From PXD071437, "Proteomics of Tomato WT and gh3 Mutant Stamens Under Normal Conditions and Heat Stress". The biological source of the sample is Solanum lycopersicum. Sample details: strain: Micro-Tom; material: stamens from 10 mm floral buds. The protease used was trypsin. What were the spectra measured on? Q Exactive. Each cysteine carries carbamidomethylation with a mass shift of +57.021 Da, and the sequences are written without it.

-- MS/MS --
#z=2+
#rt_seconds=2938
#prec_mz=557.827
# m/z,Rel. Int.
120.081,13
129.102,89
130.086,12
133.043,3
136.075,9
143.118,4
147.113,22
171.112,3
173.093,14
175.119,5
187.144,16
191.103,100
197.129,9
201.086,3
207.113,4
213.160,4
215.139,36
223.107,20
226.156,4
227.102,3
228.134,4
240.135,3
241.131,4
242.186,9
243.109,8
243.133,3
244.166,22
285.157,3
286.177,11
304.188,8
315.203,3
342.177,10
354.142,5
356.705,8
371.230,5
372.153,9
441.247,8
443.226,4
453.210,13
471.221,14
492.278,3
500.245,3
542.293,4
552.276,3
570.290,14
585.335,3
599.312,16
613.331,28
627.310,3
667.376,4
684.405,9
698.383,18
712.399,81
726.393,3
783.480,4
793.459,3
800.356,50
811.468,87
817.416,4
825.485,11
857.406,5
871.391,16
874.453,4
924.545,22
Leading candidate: IKEGGGAVVLTA
Estimated confidence: 0.99
Other contenders: none
Formula: C49H87N13O16
Monoisotopic mass: 1113.6394 Da
Intensity explained: 52%
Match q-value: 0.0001
Protein match: Large ribosomal subunit protein uL15/eL18 domain-containing protein (LOC101265118, A0A3Q7FRG1)
Protein's organism: Solanum lycopersicum
Order not shown by the fragments: I1-K2, T11-A12
Labelled peaks: [(143.118, "internal AV-CO"), (171.112, "internal AV"), (173.093, "y2-H2O"), (187.144, "internal LT-CO"), (191.103, "y2"), (197.129, "internal LT-H2O"), (213.160, "internal VL"), (215.139, "internal LT"), (228.134, "internal GAV"), (242.186, "b2"), (243.109, "internal GGGA"), (285.157, "internal GGAV"), (286.177, "y3-H2O"), (304.188, "y3"), (356.705, "b8 2+"), (371.230, "b3"), (492.278, "y11-H2O 2+"), (542.293, "b6"), (585.335, "a7"), (613.331, "b7"), (684.405, "a8"), (712.399, "b8"), (793.459, "b9-H2O"), (811.468, "b9"), (924.545, "b10")]